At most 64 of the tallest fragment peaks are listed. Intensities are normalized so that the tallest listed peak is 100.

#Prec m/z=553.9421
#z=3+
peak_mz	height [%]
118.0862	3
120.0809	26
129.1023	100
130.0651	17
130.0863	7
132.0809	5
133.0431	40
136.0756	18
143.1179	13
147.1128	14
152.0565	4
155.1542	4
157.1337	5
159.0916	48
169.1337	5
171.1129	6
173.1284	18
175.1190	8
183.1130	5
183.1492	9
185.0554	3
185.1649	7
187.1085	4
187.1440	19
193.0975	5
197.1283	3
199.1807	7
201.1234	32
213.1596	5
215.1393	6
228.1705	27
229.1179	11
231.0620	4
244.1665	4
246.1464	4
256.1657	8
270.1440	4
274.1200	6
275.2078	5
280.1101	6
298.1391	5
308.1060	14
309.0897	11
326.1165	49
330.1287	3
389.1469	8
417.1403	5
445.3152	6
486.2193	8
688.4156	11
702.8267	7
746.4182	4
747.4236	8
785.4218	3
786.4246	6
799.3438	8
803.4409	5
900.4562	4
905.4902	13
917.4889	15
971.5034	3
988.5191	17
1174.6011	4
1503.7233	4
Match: [Carbamidomethyl]-VVDDWANDGWGLKK
Estimated confidence: 0.85
Elemental formula: C75H110N20O23
Bond coverage: 10 of 13
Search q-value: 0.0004
Protein match: Calnexin (Canx, P35564)
Residues: 447-460
Assigned peaks:
y1	147.1128
y2	275.2078
y4	445.3152
y6	688.4156
y7	803.4409
y8	917.4889
y9	988.5191
y10	1174.6011
y12++	702.8267
y13	1503.7233
b2	256.1657
b4	486.2193
y1-NH3	130.0863
y8-NH3	900.4562
y9-NH3	971.5034
a1	129.1023
a2	228.1705
int(GL-CO)	143.1179
int(GL)	171.1129
int(DD)	231.0620
int(VDD)	330.1287
int(DDW)	417.1403
imm(W)	159.0916

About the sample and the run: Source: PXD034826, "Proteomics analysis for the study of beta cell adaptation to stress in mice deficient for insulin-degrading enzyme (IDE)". The sample comes from Mus musculus. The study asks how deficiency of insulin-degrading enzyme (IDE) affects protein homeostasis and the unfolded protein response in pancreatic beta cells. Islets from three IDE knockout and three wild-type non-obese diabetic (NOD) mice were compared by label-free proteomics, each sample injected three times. Sample conditions: strain: NOD; material: pancreatic islets. Cleaved with trypsin. What were the spectra measured on? timsTOF. Fragments with a clear isotope pattern were recalculated as singly charged ions.